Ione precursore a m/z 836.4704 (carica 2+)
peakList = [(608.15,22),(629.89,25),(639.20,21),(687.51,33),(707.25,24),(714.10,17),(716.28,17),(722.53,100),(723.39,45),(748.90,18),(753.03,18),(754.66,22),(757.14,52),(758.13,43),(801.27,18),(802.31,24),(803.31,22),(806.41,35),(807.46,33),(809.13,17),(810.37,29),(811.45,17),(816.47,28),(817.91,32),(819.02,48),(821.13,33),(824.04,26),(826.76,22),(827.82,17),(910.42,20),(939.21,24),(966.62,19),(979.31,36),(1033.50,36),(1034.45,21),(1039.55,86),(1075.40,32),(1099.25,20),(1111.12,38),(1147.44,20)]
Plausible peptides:
  IDPSILGGLVVEFGQK, probability 90%
Mods: none
Precursor error: +1.2 ppm
Intensity explained: 21%
Residues the ladder does not order: I1-D2, P3-L6, G7-L9, E12-K16
Peak annotations: 608.15 (y5); 639.20 (b6); 707.25 (y6); 722.53 (y14^2); 806.41 (y7); 1033.50 (y10); 1034.45 (y10 13C)

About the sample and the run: The proteins had been digested by trypsin. Fragmented using CID. The fragment scans are low resolution (about ±0.5 m/z).